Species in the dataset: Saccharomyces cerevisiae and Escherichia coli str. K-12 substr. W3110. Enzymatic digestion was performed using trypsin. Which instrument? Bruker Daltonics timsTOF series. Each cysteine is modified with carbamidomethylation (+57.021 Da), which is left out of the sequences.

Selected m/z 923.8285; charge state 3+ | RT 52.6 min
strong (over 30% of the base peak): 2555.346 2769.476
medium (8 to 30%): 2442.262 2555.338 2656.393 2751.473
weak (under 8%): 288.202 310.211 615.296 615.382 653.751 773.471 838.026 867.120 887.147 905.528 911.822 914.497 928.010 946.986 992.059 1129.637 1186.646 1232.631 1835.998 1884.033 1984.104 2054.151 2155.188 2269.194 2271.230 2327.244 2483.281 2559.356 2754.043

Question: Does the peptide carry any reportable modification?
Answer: Yes, the following: deamidation on N4.

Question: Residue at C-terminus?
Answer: Arginine, i.e. R.

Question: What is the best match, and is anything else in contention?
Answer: LTLN(+0.98)GDTAVELDVLKGTLGQDVIDIR (0.98)

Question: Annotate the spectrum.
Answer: 288.20 y2, 310.21 b3-H2O, 615.30 b6, 615.38 y5, 928.01 b18^2, 992.06 y18^2, 1186.65 y11, 1232.63 b24-H2O^2, 1884.03 y17, 2054.15 y19, 2155.19 y20, 2327.24 y22, 2442.26 y23, 2555.35 y24, 2656.39 y25, 2769.48 precursor

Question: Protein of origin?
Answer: Citrate synthase (gltA, P0ABH7, Escherichia coli), residues 8 to 33.